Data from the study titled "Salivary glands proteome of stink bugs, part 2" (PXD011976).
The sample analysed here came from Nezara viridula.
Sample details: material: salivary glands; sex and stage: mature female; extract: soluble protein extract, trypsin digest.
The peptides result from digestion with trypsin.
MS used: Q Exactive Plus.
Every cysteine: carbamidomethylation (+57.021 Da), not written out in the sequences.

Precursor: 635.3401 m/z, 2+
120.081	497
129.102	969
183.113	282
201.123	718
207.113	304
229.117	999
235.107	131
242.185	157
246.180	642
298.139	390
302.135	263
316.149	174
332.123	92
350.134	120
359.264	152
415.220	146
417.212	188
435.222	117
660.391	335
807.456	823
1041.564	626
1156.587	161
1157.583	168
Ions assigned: [(246.180, "y2"), (359.264, "y3"), (660.391, "y6"), (807.456, "y7"), (1041.564, "y9"), (1156.587, "y10"), (229.117, "b2"), (316.149, "b3"), (298.139, "b3-H2O"), (201.123, "a2"), (207.113, "int(SF-CO)"), (235.107, "int(SF)"), (242.185, "int(LK)"), (302.135, "int(SDV)"), (332.123, "int(DSF-H2O)"), (350.134, "int(DSF)"), (415.220, "int(SDVL)"), (120.081, "imm. F"), (1157.583, "y10 isotope")]
Putative peptide: LDSFFSDVLKV
Est. probability: 0.99
Other contenders: n/a
Modifications: none
Formula: C60H92N12O18
Error: +0.3 ppm
Matched intensity: 82%
Cleavages seen: 7 of 10
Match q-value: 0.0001
Observed mass: 1268.666 Da